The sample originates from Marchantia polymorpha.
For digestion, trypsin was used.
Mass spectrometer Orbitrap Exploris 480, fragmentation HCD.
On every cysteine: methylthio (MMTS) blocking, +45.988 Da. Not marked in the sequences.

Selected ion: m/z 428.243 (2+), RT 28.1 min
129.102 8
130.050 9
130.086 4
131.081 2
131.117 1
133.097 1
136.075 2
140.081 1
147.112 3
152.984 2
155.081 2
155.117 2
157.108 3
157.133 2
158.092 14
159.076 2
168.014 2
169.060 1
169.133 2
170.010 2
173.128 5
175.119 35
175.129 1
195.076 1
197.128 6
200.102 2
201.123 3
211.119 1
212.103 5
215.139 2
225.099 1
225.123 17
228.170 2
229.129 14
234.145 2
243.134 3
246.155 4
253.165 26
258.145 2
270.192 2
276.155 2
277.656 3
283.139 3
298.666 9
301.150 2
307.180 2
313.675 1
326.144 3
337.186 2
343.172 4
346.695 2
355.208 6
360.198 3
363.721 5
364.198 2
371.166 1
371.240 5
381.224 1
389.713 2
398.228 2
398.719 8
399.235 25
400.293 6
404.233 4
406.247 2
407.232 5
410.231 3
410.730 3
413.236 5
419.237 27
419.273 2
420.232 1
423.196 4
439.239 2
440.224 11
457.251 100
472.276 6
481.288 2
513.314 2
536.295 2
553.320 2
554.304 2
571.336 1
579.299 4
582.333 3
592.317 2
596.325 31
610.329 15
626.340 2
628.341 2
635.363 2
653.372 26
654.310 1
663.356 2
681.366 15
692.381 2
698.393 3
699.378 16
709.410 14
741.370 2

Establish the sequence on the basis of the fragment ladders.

Precursor at m/z 428.243 and 2+, hence neutral mass 854.471 Da.

y ladder from the C-terminus, baseline water + proton = 19.018:
y1 175.119: +156.101 = R
y2 246.155: +71.036 = A
y3 360.198: +114.043 = N
y4 457.251: +97.053 = P
Delta mass, final y ion to intact peptide (MH+): 398.23 = a stretch of undetermined residues

b series from the N-terminal end, starting value H+ (1.007):
b1 130.050: +129.043 = tentatively E
b2 243.134: +113.084 = L/I
b3 399.235: +156.101 = R
b5 610.329: +211.094 = a gap (could be N + P, in either order)
b6 681.366: +71.037 = A
Final b -> MH+ less water: 156.10 = R

That gives [gap 129.043]LRPNAR; these steps do not settle the rest. L is written for L/I.

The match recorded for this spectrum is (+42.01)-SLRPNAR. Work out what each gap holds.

129.043 = (+42.01)-S (calculated 129.043)
Total: 854.472 Da calculated, 854.471 Da from the precursor.

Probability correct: 99%
Matched peaks: 130.050 is b(1) | 157.108 is y(1)-H2O | 158.092 is y(1)-NH3 | 175.119 is y(1) | 212.103 is internal-PN | 215.139 is a(2) | 225.123 is b(2)-H2O | 229.129 is y(4)++ | 243.134 is b(2) | 246.155 is y(2) | 270.192 is internal-LR | 283.139 is internal-PNA | 298.666 is y(5)-NH3++ | 307.180 is y(5)++ | 343.172 is y(3)-NH3 | 355.208 is y(6)-NH3++ | 360.198 is y(3) | 363.721 is y(6)++ | 371.240 is a(3) | 381.224 is b(3)-H2O | 399.235 is b(3) | 419.237 is precursor-H2O++ | 439.239 is y(4)-H2O | 440.224 is y(4)-NH3 | 457.251 is y(4) | 481.288 is internal-LRPN | 582.333 is a(5) | 592.317 is b(5)-H2O | 596.325 is y(5)-NH3 | 610.329 is b(5) | 653.372 is a(6) | 663.356 is b(6)-H2O | 681.366 is b(6) | 709.410 is y(6)-NH3